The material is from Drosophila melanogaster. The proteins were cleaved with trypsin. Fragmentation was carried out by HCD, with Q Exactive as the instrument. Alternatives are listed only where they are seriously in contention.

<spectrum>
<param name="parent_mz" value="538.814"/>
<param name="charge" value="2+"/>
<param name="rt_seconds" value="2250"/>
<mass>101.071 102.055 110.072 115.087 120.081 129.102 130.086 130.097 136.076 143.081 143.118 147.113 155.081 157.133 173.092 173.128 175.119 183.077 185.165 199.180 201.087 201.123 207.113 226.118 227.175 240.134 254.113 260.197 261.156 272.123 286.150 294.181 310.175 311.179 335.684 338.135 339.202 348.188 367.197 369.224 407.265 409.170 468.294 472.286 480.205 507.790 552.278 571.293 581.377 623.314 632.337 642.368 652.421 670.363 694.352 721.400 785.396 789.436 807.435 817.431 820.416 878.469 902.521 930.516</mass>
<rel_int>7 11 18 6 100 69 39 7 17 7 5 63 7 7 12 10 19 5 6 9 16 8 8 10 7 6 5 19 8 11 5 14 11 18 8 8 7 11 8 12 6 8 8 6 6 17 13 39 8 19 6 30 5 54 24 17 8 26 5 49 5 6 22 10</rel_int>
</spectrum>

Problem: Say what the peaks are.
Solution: 147.113 y1 +K | 260.197 y2 +I | 407.265 y3 +F | 339.202 y6++ +GNV | 571.293 b6 | 286.150 b6++ | 670.363 b7 +V | 335.684 b7++ | 817.431 b8 +F | 930.516 b9 +I | 129.102 y1-H2O | 130.086 y1-NH3 | 642.368 a7 | 789.436 a8 | 902.521 a9 | 120.081 F immonium

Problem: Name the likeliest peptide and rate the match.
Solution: RSGVGNVFIK
ID confidence: firm

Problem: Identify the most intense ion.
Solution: m/z 120.081, ion F immonium, the immonium ion of phenylalanine.

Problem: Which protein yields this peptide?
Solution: Polyadenylate-binding protein (pAbp, P21187), residues 86 to 95.

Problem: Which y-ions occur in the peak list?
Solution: y1, y2, y3 and y6.

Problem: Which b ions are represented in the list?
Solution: b6, b7, b8 and b9.